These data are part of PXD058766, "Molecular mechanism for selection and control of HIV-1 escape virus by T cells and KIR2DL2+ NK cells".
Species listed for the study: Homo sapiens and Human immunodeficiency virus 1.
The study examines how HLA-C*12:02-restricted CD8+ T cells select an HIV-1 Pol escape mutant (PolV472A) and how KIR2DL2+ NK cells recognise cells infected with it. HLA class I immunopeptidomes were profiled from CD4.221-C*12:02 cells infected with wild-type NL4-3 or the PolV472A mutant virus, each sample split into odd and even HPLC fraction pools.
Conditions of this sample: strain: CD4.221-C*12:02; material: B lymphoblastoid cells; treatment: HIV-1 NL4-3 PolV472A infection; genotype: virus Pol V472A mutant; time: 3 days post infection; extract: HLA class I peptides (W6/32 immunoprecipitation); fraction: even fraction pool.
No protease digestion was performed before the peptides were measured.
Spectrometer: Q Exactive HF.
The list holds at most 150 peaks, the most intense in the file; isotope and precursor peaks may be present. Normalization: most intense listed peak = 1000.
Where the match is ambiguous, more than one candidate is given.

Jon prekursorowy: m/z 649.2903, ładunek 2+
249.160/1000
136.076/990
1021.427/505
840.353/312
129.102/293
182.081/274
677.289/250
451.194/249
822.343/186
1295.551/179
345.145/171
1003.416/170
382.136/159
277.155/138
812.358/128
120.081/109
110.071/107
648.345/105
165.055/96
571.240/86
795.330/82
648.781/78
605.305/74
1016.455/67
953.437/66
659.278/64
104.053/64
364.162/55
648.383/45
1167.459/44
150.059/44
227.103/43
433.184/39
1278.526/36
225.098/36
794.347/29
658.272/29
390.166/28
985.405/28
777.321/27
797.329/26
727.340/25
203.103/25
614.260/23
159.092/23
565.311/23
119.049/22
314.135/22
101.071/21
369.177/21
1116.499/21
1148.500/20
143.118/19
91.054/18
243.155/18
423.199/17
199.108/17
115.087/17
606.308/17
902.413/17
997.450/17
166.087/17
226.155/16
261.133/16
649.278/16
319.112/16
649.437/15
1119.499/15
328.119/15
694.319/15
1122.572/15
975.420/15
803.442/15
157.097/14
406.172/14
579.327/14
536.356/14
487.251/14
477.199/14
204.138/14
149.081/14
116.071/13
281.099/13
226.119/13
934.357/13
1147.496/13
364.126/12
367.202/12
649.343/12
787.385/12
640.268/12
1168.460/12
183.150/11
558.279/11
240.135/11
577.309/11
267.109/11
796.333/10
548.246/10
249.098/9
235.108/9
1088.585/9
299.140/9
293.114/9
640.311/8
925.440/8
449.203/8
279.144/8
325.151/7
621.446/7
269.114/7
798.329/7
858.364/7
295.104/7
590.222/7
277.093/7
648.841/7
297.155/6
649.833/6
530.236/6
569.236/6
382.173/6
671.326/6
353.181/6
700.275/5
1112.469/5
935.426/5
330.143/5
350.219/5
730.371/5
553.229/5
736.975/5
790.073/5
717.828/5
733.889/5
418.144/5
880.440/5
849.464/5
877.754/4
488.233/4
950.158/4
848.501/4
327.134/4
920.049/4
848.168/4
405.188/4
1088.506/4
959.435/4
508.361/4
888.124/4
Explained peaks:
y1 +Y: 182.081
y2 +Y: 345.145
y4 +PE: 571.240
y5 +S: 658.272
y6 +H: 795.330
y8 +PE: 1021.427
b2 +YI: 277.155
b5 +PEH: 640.311
b6 +S: 727.340
b8 +PE: 953.437
b9 +Y: 1116.499
y2-18: 327.134
y4-18: 553.229
y6-18: 777.321
y8-18: 1003.416
b8-18: 935.426
a2: 249.160
a8: 925.440
a9: 1088.506
PE-28 internal: 199.108
HS internal: 225.098
PE internal: 227.103
EH-18 internal: 249.098
EH internal: 267.109
EY internal: 293.114
SPE internal: 314.135
PEH internal: 364.162
PEY internal: 390.166
PEHS internal: 451.194
SPEY internal: 477.199
PEHSP internal: 548.246
PEHSPE internal: 677.289
imm(H): 110.071
imm(Y): 136.076
y6+i: 796.333
First choice: YIPEHSPEYY
Assignment confidence: near certain
Other candidates: none found
Chemical formula: C62H80N12O19
Monoisotopic mass: 1296.5663 Da
Precursor mass error: -0.2 ppm
Bonds covered: 6 of 9
Taxon: Homo sapiens
Order not fixed by the main ion series: Y1-I2, P3-E4, P7-E8